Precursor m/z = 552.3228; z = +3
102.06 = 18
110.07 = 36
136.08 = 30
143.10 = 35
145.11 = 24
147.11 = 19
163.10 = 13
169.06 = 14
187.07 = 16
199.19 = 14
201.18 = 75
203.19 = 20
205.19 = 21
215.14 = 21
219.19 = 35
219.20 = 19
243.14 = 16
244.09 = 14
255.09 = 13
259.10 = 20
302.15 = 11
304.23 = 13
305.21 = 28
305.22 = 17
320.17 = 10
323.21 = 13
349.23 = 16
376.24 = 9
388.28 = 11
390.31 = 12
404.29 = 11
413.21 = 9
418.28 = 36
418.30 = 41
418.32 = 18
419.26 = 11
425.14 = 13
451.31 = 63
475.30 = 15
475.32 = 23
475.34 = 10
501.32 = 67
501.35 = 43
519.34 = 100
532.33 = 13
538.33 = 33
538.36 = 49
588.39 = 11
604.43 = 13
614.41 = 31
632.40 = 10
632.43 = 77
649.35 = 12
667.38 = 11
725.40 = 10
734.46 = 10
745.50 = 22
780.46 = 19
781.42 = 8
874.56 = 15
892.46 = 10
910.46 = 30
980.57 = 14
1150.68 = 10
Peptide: [+304.2054]-ITILEGGESK[+304.2054] (0.95)
Modifications: an iTRAQ 8-plex tag on the N-terminus and an iTRAQ 8-plex tag on K10; Formula: C59[13C]14H127N17[15N]2O23; Mass error: -17.9 ppm; Share of listed intensity explained: 40%; Observed mass: 1653.947 Da; Stretches of unproven order: none
Fragment matches: b2 = 519.34, b3 = 632.43, b2-H2O = 501.32, y1 = 451.31, y2 = 538.36, b1 = 418.30, b3-H2O = 614.41, y6 = 910.46, intact tag = 305.21, b4 = 745.50, b5 = 874.56, EGG internal = 244.09, a3 = 604.43, a1 = 390.31, y3 = 667.38, y6-H2O = 892.46, y5 = 781.42

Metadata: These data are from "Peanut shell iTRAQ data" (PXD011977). Sample: Arachis hypogaea. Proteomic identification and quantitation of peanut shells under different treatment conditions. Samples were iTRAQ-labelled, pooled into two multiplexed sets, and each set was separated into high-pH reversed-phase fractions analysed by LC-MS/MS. For digestion, trypsin was used. The mass spectrometer was TripleTOF 5600.